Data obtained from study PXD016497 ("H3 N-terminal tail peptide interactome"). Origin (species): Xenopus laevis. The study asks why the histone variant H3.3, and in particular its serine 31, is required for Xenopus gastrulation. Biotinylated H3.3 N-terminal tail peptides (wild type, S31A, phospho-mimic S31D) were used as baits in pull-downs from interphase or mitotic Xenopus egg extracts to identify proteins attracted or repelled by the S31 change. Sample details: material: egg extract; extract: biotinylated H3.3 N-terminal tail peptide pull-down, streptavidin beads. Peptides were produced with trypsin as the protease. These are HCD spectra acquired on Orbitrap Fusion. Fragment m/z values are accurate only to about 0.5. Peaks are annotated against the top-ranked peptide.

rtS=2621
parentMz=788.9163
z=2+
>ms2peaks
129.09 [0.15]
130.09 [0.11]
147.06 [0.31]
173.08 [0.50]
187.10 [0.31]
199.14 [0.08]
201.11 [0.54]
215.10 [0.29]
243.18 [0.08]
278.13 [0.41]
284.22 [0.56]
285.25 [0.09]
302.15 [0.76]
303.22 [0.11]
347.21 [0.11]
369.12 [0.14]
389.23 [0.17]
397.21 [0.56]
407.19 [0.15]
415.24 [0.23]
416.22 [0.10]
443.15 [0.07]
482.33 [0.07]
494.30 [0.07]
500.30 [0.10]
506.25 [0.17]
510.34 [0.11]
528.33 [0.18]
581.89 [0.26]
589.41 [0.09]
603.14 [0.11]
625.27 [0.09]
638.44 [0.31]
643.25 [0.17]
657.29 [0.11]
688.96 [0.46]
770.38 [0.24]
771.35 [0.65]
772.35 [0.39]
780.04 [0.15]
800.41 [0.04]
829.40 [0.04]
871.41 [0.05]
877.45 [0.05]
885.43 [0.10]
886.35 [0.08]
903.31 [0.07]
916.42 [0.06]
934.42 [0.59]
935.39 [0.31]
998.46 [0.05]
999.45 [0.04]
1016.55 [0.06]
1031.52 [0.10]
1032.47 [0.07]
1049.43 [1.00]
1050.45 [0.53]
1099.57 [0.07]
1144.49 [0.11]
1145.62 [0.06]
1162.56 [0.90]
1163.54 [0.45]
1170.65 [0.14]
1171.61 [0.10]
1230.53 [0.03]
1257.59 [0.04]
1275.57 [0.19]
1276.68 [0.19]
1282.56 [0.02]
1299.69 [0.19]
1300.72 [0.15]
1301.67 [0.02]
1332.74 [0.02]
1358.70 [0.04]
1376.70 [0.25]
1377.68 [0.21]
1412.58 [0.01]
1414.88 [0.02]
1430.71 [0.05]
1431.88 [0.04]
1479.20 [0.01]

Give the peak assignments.
| m/z | ion |
|---|---|
| 147.06 | y1 +K |
| 278.13 | y2 +M |
| 407.19 | y3 +E |
| 506.25 | y4 +V |
| 877.45 | y7 +ENK |
| 934.42 | y8 +G |
| 1049.43 | y9 +D |
| 1162.56 | y10 +L |
| 581.89 | y10²⁺ |
| 1275.57 | y11 +L |
| 638.44 | y11²⁺ |
| 1376.70 | y12 +T |
| 688.96 | y12²⁺ |
| 201.11 | b2 +SL |
| 302.15 | b3 +T |
| 415.24 | b4 +L |
| 528.33 | b5 +L |
| 643.25 | b6 +D |
| 829.40 | b8 +GE |
| 1170.65 | b11 +NKV |
| 1299.69 | b12 +E |
| 1430.71 | b13 +M |
| 129.09 | y1-H2O |
| 389.23 | y3-H2O |
| 916.42 | y8-H2O |
| 1031.52 | y9-H2O |
| 1144.49 | y10-H2O |
| 1257.59 | y11-H2O |
| 1358.70 | y12-H2O |
| 284.22 | b3-H2O |
| 397.21 | b4-H2O |
| 510.34 | b5-H2O |
| 625.27 | b6-H2O |
| 1282.56 | b12-NH3 |
| 1412.58 | b13-H2O |
| 173.08 | a2 |
| 500.30 | a5 |
| 780.04 | precursor-H2O²⁺ |
| 935.39 | y8 M+1 |
| 1050.45 | y9 M+1 |
| 1163.54 | y10 M+1 |
| 1171.61 | b11 M+1 |
| 1276.68 | y11 M+1 |
| 1300.72 | b12 M+1 |
| 1377.68 | y12 M+1 |
| 1431.88 | b13 M+1 |

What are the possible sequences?
SLTLLDGENKVEMK
Match confidence: 99%

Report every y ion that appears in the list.
y1, y2, y3, y4, y7, y8, y9, y10, y11 and y12.

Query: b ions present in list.
b2, b3, b4, b5, b6, b8, b11, b12 and b13.

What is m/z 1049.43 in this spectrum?
At m/z 1049.43 the ion is y9, which denotes the last 9 residues (DGENKVEMK), charge 1+.

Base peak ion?
The ion at m/z 1049.43 is y9, corresponding to the last 9 residues (DGENKVEMK), charge 1+.